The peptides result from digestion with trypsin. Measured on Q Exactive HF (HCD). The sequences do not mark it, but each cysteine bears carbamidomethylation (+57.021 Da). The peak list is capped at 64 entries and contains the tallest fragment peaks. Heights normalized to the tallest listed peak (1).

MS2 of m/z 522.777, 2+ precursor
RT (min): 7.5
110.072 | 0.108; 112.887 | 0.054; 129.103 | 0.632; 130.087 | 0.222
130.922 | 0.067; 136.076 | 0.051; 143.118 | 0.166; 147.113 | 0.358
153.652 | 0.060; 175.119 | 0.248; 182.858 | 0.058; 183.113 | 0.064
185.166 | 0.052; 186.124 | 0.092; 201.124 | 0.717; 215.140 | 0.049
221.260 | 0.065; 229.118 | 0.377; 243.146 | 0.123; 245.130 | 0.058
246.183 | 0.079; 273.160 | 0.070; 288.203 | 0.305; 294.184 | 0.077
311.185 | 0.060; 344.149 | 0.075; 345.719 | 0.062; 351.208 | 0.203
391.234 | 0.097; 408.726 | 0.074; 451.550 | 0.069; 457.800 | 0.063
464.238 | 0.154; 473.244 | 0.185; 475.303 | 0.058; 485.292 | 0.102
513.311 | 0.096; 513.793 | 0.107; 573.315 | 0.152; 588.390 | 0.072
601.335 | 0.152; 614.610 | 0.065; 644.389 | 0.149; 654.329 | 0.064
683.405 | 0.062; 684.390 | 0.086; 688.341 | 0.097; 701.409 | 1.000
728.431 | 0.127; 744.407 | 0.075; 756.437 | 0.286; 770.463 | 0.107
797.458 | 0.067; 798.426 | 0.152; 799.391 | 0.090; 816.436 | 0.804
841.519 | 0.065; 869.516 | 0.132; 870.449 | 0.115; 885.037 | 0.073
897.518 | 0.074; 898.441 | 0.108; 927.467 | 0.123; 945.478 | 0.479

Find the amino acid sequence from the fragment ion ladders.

A neutral mass of 1043.539 Da follows from the precursor at m/z 522.777 with charge 2+.

y ladder, read from the C-terminal end, beginning with water plus a proton (19.018):
y1 147.113: +128.095 = K
y2 294.184: +147.071 = F
y3 391.234: +97.050 = P
y5 644.389: +253.155 = possibly P + R
y6 701.409: +57.020 = G
y7 816.436: +115.027 = D
y8 945.478: +129.042 = E
From the last y ion up to MH+: 99.07 = V

The b series goes from the N-terminus, and its starting value is a proton (1.007):
b2 229.118: +228.111 = possibly D + L/I, or E + V, or M + P
b3 344.149: +115.031 = D
b(n) 898.441: +554.292 = a gap of unknown composition
From the final b ion to the full peptide (MH+, water subtracted): 128.10 = K

These singly charged ions give only part of the sequence: VEDG[gap 253.155]PFK.

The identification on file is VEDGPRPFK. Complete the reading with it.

253.155 = PR (calculated 253.154)
Peptide mass: 1043.540 Da (calculated).

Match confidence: 99%
Peak annotations: {"y6": 701.409, "y7": 816.436, "a2": 201.124, "y1-18": 129.103, "y8": 945.478, "b2": 229.118, "y1": 147.113, "y1-17": 130.087, "y6(2+)": 351.208, "y8(2+)": 473.244, "y8-18(2+)": 464.238, "y7-18": 798.426, "y5": 644.389, "y8-18": 927.467, "a8": 870.449, "b8": 898.441, "y3": 391.234, "y6-17": 684.390, "y2": 294.184, "b3": 344.149, "y7(2+)": 408.726, "internal GPR": 311.185, "internal PF": 245.130}